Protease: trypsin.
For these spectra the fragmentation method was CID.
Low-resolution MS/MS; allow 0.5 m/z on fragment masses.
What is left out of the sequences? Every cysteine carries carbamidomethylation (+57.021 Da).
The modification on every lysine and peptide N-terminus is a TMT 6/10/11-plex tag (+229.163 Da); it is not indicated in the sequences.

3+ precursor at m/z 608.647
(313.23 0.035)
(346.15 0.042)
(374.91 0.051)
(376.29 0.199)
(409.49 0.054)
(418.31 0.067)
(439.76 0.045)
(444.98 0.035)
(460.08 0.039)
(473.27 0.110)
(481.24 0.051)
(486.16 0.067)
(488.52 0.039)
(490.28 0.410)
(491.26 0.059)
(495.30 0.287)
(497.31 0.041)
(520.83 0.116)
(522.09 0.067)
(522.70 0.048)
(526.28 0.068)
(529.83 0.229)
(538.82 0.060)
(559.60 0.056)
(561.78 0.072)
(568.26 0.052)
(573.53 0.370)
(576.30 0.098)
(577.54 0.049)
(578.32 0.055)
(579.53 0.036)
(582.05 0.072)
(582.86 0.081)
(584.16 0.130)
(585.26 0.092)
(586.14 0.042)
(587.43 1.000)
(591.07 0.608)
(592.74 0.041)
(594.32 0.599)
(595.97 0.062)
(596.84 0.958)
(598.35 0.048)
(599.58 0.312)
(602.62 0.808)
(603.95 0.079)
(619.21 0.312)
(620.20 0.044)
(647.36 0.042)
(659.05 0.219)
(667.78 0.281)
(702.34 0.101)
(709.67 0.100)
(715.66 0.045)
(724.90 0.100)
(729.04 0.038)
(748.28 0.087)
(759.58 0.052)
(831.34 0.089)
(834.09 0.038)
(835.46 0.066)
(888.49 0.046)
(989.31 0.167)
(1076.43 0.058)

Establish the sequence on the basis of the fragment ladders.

Neutral precursor mass: 1822.919 Da, from m/z 608.647 at charge 3+.

y series, C-terminal end first, starting from the mass of water plus a proton (19.018):
y1 376.29: +357.27 = K(+229.16)
y2 490.28: +113.99 = N
y3 619.21: +128.93 = E
y4 748.28: +129.07 = E
y5 835.46: +87.18 = S
How far from the last y ion to MH+? 988.47 = an unresolved gap

b ions: N-terminus first, starting mass one proton (1.007):
b 573.53: +572.52 = an unresolved gap
b 702.34: +128.81 = E
b 831.34: +129.00 = E
b 888.49: +57.15 = G
b 989.31: +100.82 = T
b 1076.43: +87.12 = S

These steps get as far as {572.52}EEGTSEENK, leaving the gaps open.

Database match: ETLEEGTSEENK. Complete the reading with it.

Gap 572.52 -> (+229.16)-ETL (572.337)
The whole peptide comes to 1822.920 Da, against 1822.919 measured.

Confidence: 0.99
Marked peaks:
y1+ +K: 376.29
y2+ +N: 490.28
y3+ +E: 619.21
y4+ +E: 748.28
y5+ +S: 835.46
y7++ +GT: 497.31
y8++ +E: 561.78
b3+ +ETL: 573.53
b4+ +E: 702.34
b5+ +E: 831.34
b6+ +G: 888.49
b7+ +T: 989.31
b7++: 495.30
b8+ +S: 1076.43
b8++: 538.82
b10++ +EE: 667.78
y2-NH3+: 473.27
b8-H2O++: 529.83
b9-H2O++: 594.32
b10-H2O++: 659.05
precursor-H2O+++: 602.62
y2+ M+1: 491.26
y3+ M+1: 620.20